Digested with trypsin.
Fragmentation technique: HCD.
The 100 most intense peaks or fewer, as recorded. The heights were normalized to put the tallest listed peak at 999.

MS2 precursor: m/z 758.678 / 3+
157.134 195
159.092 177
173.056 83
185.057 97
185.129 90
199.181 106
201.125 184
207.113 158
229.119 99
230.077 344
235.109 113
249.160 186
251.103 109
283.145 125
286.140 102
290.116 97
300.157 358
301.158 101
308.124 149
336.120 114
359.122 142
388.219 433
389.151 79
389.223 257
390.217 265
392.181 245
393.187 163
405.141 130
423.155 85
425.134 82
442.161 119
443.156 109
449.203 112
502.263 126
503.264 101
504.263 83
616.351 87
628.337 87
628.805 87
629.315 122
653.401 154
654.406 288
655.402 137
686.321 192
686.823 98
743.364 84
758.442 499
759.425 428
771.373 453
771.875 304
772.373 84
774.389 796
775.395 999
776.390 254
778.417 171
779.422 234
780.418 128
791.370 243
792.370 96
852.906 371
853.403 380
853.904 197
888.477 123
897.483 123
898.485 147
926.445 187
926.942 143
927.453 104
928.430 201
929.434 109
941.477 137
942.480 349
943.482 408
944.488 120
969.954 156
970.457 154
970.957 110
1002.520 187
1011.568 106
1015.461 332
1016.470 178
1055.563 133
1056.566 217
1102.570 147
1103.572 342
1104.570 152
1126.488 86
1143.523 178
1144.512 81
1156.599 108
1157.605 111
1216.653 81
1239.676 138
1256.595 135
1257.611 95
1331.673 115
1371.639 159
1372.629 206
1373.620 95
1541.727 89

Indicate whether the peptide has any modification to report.
Yes. The peptide carries the following: deamidation on N1.

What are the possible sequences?
N(deam)GYSFYGIDLQSHGQSEGWK (probable, 95%)

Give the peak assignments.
[(159.092, "imm W"), (173.056, "b2"), (286.140, "int(GID)"), (308.124, "a3"), (336.120, "b3"), (390.217, "y3"), (405.141, "b4-H2O"), (423.155, "b4"), (449.203, "int(YGID)"), (628.805, "y11 2+"), (686.321, "y12 2+"), (686.823, "y12 2+ isotope"), (771.373, "y14 2+"), (771.875, "y14 2+ isotope"), (772.373, "y14 2+ 2nd isotope"), (791.370, "y7"), (792.370, "y7 isotope"), (852.906, "y15 2+"), (853.403, "y15 2+ isotope"), (853.904, "y15 2+ 2nd isotope"), (926.445, "y16 2+"), (926.942, "y16 2+ isotope"), (928.430, "y8"), (929.434, "y8 isotope"), (969.954, "y17 2+"), (970.457, "y17 2+ isotope"), (970.957, "y17 2+ 2nd isotope"), (1015.461, "y9"), (1016.470, "y9 isotope"), (1126.488, "y10-NH3"), (1143.523, "y10"), (1256.595, "y11"), (1371.639, "y12"), (1541.727, "y14")]